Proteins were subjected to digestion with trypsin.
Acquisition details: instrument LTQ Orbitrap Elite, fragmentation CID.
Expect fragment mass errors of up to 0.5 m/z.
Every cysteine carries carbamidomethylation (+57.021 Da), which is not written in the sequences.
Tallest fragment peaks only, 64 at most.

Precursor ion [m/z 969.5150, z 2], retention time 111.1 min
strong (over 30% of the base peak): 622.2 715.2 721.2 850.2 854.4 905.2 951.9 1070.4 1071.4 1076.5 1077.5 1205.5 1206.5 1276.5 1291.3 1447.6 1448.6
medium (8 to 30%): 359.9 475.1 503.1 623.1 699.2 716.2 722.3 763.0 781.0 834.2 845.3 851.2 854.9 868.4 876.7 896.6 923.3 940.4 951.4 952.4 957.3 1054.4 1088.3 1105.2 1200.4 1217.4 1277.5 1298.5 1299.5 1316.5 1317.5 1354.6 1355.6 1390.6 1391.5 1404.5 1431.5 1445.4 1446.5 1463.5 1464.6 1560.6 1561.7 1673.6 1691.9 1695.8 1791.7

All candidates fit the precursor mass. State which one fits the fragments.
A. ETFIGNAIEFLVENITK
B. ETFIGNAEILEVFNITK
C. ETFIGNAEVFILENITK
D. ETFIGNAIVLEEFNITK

It's B: ETFIGNAEILEVFNITK. b and y ions matched to peaks: 11 for A, 18 for B, 12 for C and 13 for D.

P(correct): 0.99
Ion assignments:
y4: 475.1
y5: 622.2
y5 isotope: 623.1
b7-H2O: 715.2
y6: 721.2
y6 isotope: 722.3
y14 2+: 781.0
b8-NH3 or y15-H2O 2+: 845.3
y7: 850.2
y7 isotope: 851.2
y15 2+: 854.4
y16 2+: 905.2
b9-H2O: 957.3
b10-H2O: 1070.4
y9: 1076.5
y9 isotope: 1077.5
b10: 1088.3
b11-NH3: 1200.4
y10: 1205.5
y10 isotope: 1206.5
b11: 1217.4
y11: 1276.5
y11 isotope: 1277.5
b12-H2O: 1298.5
b12-NH3: 1299.5
b12: 1316.5
b12 isotope: 1317.5
y12: 1390.6
y12 isotope: 1391.5
y13: 1447.6
y13 isotope: 1448.6
b13: 1463.5
b13 isotope: 1464.6
b14-NH3 or y14: 1560.6
b15-NH3: 1673.6
b16: 1791.7